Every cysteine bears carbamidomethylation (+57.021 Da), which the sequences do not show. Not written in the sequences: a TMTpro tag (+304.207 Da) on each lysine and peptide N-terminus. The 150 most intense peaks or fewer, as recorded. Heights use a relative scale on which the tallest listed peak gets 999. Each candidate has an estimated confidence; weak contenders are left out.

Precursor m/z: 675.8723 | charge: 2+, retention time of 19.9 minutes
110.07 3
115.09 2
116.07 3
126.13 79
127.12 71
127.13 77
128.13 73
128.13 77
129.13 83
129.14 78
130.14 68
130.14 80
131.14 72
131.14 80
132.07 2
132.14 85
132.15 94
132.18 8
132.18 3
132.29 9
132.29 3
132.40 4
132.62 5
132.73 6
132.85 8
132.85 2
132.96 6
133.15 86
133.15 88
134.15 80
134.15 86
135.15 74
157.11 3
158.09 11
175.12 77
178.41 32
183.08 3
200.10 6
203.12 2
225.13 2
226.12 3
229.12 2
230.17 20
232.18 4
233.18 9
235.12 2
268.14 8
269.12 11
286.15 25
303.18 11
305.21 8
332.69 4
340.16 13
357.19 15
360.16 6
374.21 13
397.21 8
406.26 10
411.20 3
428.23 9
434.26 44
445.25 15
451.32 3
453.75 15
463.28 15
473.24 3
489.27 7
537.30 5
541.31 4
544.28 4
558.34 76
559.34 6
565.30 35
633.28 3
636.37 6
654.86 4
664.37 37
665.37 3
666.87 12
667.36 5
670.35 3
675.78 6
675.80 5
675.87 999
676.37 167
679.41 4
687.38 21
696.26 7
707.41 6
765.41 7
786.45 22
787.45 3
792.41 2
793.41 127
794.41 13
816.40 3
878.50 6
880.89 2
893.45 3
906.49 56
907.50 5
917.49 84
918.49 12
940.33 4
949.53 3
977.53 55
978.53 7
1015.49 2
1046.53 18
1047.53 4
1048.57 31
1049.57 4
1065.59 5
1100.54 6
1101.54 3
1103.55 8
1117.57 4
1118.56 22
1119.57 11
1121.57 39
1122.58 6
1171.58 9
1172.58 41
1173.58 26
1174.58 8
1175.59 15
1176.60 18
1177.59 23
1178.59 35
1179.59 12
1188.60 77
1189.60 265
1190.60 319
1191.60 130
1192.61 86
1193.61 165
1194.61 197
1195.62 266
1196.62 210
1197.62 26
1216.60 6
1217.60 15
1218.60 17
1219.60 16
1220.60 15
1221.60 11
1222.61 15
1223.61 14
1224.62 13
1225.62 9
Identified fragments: [(126.13, "reporter"), (127.12, "reporter"), (127.13, "reporter"), (128.13, "reporter"), (128.13, "reporter"), (129.13, "reporter"), (129.14, "reporter"), (130.14, "reporter"), (130.14, "reporter"), (131.14, "reporter"), (131.14, "reporter"), (132.14, "reporter"), (132.15, "reporter"), (133.15, "reporter"), (133.15, "reporter"), (134.15, "reporter"), (134.15, "reporter"), (135.15, "reporter"), (157.11, "y1-H2O"), (158.09, "y1-NH3"), (175.12, "y1"), (286.15, "y2-NH3"), (303.18, "y2"), (305.21, "whole tag"), (357.19, "y3-NH3"), (360.16, "internal MVE"), (374.21, "y3"), (406.26, "a1"), (428.23, "y4-NH3"), (434.26, "b1"), (445.25, "y4"), (473.24, "internal MVEL"), (537.30, "a2"), (541.31, "y5-NH3"), (558.34, "y5"), (559.34, "y5+i"), (565.30, "b2"), (636.37, "a3"), (664.37, "b3"), (665.37, "b3+i"), (666.87, "precursor-H2O(2+)"), (670.35, "y6-NH3"), (675.87, "precursor(2+)"), (676.37, "precursor(2+)+i"), (687.38, "y6"), (765.41, "a4"), (786.45, "y7"), (787.45, "y7+i"), (793.41, "b4"), (794.41, "b4+i"), (878.50, "a5"), (906.49, "b5"), (907.50, "b5+i"), (917.49, "y8"), (918.49, "y8+i"), (949.53, "a6"), (977.53, "b6"), (978.53, "b6+i"), (1048.57, "b7"), (1049.57, "b7+i")]
Proposed peptide: EMVELAAQR - 0.99
Molecular formula: C51[13C]7H100N14[15N]2O18S | Error: +0.2 ppm | Explained intensity: 58% | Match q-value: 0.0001 | From protein: Cleavage and polyadenylation specificity factor subunit 3 (CPSF3, Q9UKF6) | Protein positions: 667-675 | Protein's organism: Homo sapiens | Order taken from the database: none

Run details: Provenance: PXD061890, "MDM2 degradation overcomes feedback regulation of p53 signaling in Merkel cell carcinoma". The sample derives from Homo sapiens. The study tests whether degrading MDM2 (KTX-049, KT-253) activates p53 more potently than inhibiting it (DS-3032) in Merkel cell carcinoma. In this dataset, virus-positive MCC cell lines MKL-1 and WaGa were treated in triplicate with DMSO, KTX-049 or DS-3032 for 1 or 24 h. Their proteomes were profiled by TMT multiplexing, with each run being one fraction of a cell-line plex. For digestion, trypsin was used. Spectra were acquired by HCD fragmentation; the instrument was Orbitrap Fusion Lumos.